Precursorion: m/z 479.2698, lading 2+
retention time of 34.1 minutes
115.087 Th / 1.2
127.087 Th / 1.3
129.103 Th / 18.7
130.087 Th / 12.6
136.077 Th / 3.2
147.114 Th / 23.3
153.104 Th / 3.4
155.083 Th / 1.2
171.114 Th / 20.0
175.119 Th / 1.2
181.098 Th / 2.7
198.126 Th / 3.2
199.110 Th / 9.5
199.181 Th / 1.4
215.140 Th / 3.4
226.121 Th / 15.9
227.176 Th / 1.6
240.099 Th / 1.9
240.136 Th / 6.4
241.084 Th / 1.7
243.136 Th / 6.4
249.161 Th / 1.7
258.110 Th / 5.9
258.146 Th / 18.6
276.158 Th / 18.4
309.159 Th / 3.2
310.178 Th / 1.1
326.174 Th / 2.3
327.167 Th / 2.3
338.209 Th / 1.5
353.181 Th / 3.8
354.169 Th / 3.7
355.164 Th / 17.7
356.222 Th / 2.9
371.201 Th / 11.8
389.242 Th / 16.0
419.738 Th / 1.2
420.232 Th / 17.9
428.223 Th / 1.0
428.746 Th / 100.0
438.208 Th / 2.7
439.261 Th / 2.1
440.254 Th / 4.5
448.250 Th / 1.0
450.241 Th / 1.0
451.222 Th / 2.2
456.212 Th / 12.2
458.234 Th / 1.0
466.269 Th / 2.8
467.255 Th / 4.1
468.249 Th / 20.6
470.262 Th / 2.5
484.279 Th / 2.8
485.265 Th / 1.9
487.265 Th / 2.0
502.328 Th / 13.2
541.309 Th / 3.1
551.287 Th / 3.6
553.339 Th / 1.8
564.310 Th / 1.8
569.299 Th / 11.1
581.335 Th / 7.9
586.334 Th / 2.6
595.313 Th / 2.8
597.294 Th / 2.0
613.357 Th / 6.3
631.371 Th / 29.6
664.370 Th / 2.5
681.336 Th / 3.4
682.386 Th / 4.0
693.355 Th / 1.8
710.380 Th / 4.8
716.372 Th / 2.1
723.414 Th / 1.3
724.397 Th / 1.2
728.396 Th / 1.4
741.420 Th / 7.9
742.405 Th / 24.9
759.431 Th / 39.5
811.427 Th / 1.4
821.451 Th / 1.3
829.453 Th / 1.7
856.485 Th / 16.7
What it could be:
#1 TPQEIIEK - 99%
Modifications: none | Molecular formula: C42H72N10O15 | Calculated monoisotopic mass: 956.5179 Da | Mass error: +7.5 ppm | Intensity explained: 85% | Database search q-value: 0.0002 | Observed mass: 956.525 Da
Marked peaks:
y(1)-H2O 129.103
y(1)-NH3 130.087
y(1) 147.114
a(2) 171.114
b(2)-H2O 181.098
int(PQ-CO) 198.126
b(2) 199.110
int(II-CO) 199.181
int(EI-CO) 215.140
int(PQ) 226.121
int(II) 227.176
int(QE-H2O) 240.099
int(EI) 243.136
int(QE) 258.110
y(2)-H2O 258.146
y(2) 276.158
b(3)-H2O 309.159
b(3) 327.167
int(EII-H2O) 338.209
int(PQE) 355.164
int(EII) 356.222
y(3) 389.242
y(7)-H2O++ 419.738
y(7)-NH3++ 420.232
y(7)++ 428.746
b(4) 456.212
int(PQEI) 468.249
prec-H2O++ 470.262
int(QEII) 484.279
int(EIIE) 485.265
y(4) 502.328
b(5)-H2O 551.287
b(5) 569.299
int(PQEII) 581.335
y(5)-H2O 613.357
y(5) 631.371
b(6)-H2O 664.370
b(6) 682.386
int(PQEIIE) 710.380
y(6)-H2O 741.420
y(6)-NH3 742.405
y(6) 759.431
b(7) 811.427
y(7) 856.485

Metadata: Protein cleavage by trypsin. MS2 spectra: HCD, acquired on Orbitrap Fusion Lumos.